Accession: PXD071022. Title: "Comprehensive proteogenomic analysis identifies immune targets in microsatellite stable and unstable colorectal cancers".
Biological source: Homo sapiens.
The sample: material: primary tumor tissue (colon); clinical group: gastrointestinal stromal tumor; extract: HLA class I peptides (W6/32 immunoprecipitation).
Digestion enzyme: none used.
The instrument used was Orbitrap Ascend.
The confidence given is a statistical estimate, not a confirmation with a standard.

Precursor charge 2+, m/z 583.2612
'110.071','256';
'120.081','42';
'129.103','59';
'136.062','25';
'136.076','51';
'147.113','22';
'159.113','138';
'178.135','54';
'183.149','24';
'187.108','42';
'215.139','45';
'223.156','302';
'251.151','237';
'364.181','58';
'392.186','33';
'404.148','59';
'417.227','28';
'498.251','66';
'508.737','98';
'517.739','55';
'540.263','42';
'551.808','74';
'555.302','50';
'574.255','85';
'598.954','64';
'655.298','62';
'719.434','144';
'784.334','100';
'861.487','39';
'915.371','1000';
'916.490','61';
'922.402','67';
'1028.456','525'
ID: HLMEDRAYM
Estimated probability: 99%
Alternative assignments: none close
Modified residues: none
Monoisotopic mass: 1164.5056 Da
Mass error: +1.9 ppm
Intensity explained: 70%
Protein match: Tuberin (TSC2, P49815)
Position in protein: 278-286
Species: Homo sapiens
Residues whose order the peaks leave open: R6-Y8
Explained peaks: 110.071: immonium H; 136.076: immonium Y; 223.156: a2; 251.151: b2; 364.181: b3-H2O; 508.737: b8^2+; 540.263: y4; 574.255: precursor-H2O^2+; 655.298: y5; 784.334: y6; 915.371: y7; 1028.456: y8